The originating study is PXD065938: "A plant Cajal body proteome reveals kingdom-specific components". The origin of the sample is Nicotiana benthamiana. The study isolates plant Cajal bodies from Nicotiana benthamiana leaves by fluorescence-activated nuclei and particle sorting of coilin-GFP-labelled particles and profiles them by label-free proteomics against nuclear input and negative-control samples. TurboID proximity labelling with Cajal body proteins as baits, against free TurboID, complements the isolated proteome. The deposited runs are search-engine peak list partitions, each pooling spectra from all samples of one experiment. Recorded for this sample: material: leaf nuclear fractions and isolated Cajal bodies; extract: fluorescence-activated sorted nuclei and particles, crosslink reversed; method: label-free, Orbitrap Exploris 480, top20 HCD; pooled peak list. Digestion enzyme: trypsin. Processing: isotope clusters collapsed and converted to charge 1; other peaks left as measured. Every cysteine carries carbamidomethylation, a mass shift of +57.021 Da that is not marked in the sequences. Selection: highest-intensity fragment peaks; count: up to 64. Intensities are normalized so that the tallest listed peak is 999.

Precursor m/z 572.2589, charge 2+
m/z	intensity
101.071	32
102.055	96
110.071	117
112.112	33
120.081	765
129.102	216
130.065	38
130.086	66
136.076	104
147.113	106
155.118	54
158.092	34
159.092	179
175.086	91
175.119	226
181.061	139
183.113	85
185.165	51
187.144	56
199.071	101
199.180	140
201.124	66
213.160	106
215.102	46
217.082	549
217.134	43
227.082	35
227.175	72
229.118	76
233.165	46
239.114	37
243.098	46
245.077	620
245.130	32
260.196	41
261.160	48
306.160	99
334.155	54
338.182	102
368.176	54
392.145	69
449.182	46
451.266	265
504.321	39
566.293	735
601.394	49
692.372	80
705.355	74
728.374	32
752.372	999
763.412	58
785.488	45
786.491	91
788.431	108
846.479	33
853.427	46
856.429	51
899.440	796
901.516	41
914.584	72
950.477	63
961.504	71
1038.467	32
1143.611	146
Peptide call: DEFWDLYR (very strong, 99%)
Theoretical neutral mass: 1142.5033 Da
Precursor mass error: -0.0 ppm
Intensity explained: 66%
Observed mass: 1142.503 Da
Interpreted peaks: y(5) at 752.372 | y(6) at 899.440 | F immonium at 120.081 | y(4) at 566.293 | b(2) at 245.077 | a(2) at 217.082 | y(3) at 451.266 | y(1) at 175.119 | W immonium at 159.092 | Y immonium at 136.076 | y(2) at 338.182 | internal FW-CO at 306.160 | E immonium at 102.055 | internal DL at 229.118 | b(3) at 392.145 | internal DL-CO at 201.124 | y(5)-NH3++ at 368.176 | internal FW at 334.155 | internal FWD at 449.182 | y(1)-NH3 at 158.092